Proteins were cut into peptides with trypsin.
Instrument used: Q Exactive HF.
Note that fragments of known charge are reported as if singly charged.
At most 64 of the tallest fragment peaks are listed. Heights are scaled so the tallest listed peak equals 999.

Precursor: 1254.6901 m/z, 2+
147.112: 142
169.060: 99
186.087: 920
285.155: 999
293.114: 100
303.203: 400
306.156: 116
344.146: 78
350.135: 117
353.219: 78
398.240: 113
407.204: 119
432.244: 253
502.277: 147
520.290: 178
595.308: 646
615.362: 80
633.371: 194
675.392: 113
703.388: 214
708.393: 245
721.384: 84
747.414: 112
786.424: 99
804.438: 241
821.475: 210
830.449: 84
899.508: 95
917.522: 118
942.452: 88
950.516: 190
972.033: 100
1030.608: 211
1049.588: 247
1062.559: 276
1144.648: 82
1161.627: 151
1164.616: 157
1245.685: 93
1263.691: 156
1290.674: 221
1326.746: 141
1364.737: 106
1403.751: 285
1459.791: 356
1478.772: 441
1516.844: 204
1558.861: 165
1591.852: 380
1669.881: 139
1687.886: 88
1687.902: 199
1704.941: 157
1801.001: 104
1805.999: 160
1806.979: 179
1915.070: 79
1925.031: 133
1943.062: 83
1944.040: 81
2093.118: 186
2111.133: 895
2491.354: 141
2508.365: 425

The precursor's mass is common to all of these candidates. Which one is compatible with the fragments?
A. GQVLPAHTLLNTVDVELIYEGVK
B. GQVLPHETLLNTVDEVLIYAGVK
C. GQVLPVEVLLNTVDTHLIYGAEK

GQVLPAHTLLNTVDVELIYEGVK, candidate A. Looking at matched b and y ions, we get 31 for A, 6 for B and 5 for C.

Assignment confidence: near certain
Annotation:
- 147.112: y1
- 169.060: b2-NH3
- 186.087: b2
- 285.155: b3
- 293.114: YE internal
- 303.203: y3
- 306.156: PAH internal
- 344.146: DVE internal
- 350.135: YEG internal
- 398.240: b4
- 407.204: PAHT internal
- 432.244: y4
- 520.290: PAHTL internal
- 595.308: y5
- 633.371: PAHTLL internal
- 675.392: a7
- 703.388: b7
- 708.393: y6
- 786.424: b8-H2O
- 804.438: b8
- 821.475: y7
- 899.508: b9-H2O
- 917.522: b9
- 950.516: y8
- 972.033: y17 2+
- 1030.608: b10
- 1049.588: y9
- 1144.648: b11
- 1164.616: y10
- 1245.685: b12
- 1263.691: y11
- 1326.746: b13-H2O
- 1364.737: y12
- 1459.791: b14
- 1478.772: y13
- 1558.861: b15
- 1591.852: y14
- 1669.881: b16-H2O
- 1687.902: b16
- 1704.941: y15
- 1801.001: b17
- 1805.999: y16
- 1925.031: y17-H2O
- 1943.062: y17
- 2093.118: y19-H2O
- 2111.133: y19
- 2508.365: prec